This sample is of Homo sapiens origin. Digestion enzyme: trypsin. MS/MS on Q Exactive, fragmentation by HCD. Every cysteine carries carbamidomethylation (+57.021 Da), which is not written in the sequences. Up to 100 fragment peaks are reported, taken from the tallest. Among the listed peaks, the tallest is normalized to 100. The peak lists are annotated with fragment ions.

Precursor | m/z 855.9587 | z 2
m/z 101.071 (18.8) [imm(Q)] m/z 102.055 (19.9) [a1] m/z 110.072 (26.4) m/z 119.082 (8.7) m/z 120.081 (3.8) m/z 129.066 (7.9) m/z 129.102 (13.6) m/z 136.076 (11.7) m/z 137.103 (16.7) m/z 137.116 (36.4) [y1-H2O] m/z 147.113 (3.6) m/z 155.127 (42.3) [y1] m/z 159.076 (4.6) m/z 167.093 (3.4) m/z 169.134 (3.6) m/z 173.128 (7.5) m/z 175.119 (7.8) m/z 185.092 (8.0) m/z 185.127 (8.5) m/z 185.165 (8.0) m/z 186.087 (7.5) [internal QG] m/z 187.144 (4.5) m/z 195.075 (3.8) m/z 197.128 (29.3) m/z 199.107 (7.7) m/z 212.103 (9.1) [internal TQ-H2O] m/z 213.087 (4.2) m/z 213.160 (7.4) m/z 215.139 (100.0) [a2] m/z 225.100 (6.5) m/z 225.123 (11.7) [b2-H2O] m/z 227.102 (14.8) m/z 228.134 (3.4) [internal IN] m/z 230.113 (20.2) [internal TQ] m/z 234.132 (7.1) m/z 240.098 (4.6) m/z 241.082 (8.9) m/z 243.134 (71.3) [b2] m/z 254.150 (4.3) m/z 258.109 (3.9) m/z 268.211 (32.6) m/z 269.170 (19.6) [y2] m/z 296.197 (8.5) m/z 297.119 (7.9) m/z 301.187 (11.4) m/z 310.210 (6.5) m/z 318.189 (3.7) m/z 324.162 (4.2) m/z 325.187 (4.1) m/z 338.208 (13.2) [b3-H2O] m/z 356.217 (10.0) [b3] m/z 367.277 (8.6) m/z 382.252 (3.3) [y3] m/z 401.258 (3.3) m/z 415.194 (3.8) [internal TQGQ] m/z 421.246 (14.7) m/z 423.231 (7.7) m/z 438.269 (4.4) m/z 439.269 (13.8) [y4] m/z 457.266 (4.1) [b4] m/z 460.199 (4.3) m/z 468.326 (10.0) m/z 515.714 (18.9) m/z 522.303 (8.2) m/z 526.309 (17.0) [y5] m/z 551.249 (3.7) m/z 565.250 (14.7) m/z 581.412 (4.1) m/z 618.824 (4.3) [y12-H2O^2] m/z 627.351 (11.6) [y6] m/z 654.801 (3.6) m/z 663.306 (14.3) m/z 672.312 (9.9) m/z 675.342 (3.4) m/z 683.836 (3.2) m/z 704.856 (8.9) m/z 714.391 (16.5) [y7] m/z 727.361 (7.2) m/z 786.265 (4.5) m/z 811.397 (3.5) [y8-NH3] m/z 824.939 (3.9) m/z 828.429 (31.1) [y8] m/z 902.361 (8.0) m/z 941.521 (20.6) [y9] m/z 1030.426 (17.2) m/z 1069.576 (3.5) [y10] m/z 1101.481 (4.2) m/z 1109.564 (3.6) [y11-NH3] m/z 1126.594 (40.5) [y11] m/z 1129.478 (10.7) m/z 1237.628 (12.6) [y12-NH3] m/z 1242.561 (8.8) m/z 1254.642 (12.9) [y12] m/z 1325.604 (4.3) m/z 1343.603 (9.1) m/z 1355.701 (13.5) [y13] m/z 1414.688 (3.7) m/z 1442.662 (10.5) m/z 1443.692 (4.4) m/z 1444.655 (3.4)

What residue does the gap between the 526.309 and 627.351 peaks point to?
Gap: 101.042 | Match: threonine (T) | Residue mass: 101.048

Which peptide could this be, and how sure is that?
EILTQGQINSTSGLNK(+8.01)
Certainty: 99%

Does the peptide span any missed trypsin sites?
The peptide contains none.